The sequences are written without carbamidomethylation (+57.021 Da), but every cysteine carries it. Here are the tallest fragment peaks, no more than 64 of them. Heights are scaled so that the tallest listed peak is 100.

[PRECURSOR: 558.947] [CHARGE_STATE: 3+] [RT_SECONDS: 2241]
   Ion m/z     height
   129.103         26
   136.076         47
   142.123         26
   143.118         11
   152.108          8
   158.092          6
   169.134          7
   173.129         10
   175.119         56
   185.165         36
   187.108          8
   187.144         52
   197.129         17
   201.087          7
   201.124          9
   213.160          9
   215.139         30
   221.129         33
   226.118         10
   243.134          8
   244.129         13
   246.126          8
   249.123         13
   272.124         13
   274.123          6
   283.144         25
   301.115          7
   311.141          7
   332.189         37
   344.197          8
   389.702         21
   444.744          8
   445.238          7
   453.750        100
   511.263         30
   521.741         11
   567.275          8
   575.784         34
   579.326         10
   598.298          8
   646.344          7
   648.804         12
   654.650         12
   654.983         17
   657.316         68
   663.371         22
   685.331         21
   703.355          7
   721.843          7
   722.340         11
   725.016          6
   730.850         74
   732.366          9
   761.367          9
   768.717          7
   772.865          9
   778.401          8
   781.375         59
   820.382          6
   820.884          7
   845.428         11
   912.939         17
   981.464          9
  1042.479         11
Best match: ITFYEDKN[+0.9840]FQGRR (99%)
Molecular formula: C75H111N21O23 | Calculated mass: 1673.8162 Da | Bonds covered: 9 of 12 | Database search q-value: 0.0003 | Protein: Gamma-crystallin S (CRYGS, P22914) | Residues: 8-20 | Neutral mass: 1673.819 Da
Annotation: imm Y 136.08 | y1-NH3 158.09 | y1 175.12 | a2 187.14 | b2-H2O 197.13 | b2 215.14 | internal TF-CO 221.13 | internal DK 244.13 | internal TF 249.12 | internal FY-CO 283.14 | internal FY 311.14 | y5++ 332.19 | b3-H2O 344.20 | y6++ 389.70 | y7-NH3++ 445.24 | y7++ 453.75 | y8++ 511.26 | y9-NH3++ 567.28 | y9++ 575.78 | y5-NH3 646.34 | y10-NH3++ 648.80 | y10++ 657.32 | y5 663.37 | y11-H2O++ 721.84 | y11-NH3++ 722.34 | y11++ 730.85 | y6-NH3 761.37 | y12-NH3++ 772.87 | y6 778.40 | y12++ 781.38

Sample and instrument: The sample under study is from Homo sapiens. Experimental condition: material: lens fiber cells; extract: urea-insoluble fraction; lens region: outer nucleus. Digested with trypsin. Note that the data were acquired on Q Exactive with HCD fragmentation.